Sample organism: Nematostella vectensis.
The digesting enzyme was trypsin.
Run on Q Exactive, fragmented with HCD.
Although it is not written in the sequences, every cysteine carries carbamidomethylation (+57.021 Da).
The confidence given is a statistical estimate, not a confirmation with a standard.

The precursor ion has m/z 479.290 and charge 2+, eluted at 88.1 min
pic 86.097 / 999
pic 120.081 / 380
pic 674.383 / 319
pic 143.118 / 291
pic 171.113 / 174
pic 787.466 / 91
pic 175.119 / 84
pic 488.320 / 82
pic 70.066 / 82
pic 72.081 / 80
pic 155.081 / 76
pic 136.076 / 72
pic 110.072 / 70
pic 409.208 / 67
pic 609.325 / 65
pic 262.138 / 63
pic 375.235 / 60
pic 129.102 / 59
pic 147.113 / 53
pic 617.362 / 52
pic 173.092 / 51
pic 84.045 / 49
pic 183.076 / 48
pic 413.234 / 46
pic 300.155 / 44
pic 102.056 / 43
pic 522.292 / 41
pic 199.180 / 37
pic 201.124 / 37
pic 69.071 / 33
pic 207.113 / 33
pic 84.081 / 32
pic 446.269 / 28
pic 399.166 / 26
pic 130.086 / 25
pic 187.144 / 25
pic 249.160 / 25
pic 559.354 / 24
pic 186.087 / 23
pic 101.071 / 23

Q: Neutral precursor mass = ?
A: Neutral mass = 2 × (m/z − 1.00728) = 956.565 Da.

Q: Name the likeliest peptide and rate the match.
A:
- GLIGEIISR	99%

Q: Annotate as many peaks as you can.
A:
Imm-E-H2O: 84.045
Imm-L/I: 86.097
Imm-E: 102.056
a2+: 143.118
b2+: 171.113
y1+: 175.119
IS internal: 201.124
IGE internal: 300.155
y3+: 375.235
y4+: 488.320
y5+: 617.362
y6+: 674.383
y7+: 787.466

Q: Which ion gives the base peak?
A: m/z 86.097 is identified as Imm-L/I, representing the immonium ion of leucine or isoleucine.

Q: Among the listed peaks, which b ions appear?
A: b2.